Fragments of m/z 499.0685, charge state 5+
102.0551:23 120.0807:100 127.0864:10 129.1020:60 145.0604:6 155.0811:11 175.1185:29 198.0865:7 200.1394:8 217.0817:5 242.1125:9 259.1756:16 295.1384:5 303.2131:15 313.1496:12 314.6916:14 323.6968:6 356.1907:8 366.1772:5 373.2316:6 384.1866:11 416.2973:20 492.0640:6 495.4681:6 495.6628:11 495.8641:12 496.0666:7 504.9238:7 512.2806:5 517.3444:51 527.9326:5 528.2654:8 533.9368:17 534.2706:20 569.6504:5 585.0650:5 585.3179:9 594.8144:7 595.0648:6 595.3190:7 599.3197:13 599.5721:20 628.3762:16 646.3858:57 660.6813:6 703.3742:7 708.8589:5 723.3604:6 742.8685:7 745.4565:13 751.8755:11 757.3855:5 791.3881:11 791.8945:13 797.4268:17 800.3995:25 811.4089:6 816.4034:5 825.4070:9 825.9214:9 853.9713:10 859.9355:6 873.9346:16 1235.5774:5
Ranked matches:
- PGSAAKGSELSERIESFVETLKR - 0.99
Calculated monoisotopic mass: 2490.3078 Da; Mass error: -0.7 ppm; Cleavages seen: 15 of 22; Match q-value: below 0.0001; From protein: Translation initiation factor eIF2B subunit beta (EIF2B2, P49770); Position in protein: 2-24; Precursor neutral mass: 2490.306 Da; Order taken from the database: P1-G2, G7-E9, S11-E15
Peak annotations: y1 (175.1185), y2 (303.2131), y3 (416.2973), y4 (517.3444), y4++ (259.1756), y5 (646.3858), y5++ (323.6968), y6 (745.4565), y6++ (373.2316), y13++ (797.4268), y14++ (853.9713), y14+++ (569.6504), y17+++ (660.6813), y18+++ (703.3742), b2 (155.0811), b3 (242.1125), b4 (313.1496), b5 (384.1866), b6 (512.2806), b15+++ (504.9238), b16++ (800.3995), b16+++ (533.9368), b17++ (873.9346), y3-NH3++ (200.1394), y5-H2O (628.3762), y5-H2O++ (314.6916), b4-H2O (295.1384), b5-H2O (366.1772), b16-H2O++ (791.3881), a2 (127.0864), a5 (356.1907), parent-H2O^5 (495.4681), parent-NH3^5 (495.6628), internal-GS (145.0604), internal-SE (217.0817), immonium E (102.0551), immonium F (120.0807), parent-NH3^5 isotope (495.8641), parent-NH3^5 2nd isotope (496.0666), b16+++ isotope (534.2706), b16-H2O++ isotope (791.8945)

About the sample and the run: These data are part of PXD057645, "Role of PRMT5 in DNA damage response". In terms of species, the sample is from Homo sapiens. The peptides come from proteins digested with trypsin. Precursors were fragmented using HCD; instrument: Orbitrap Exploris 240.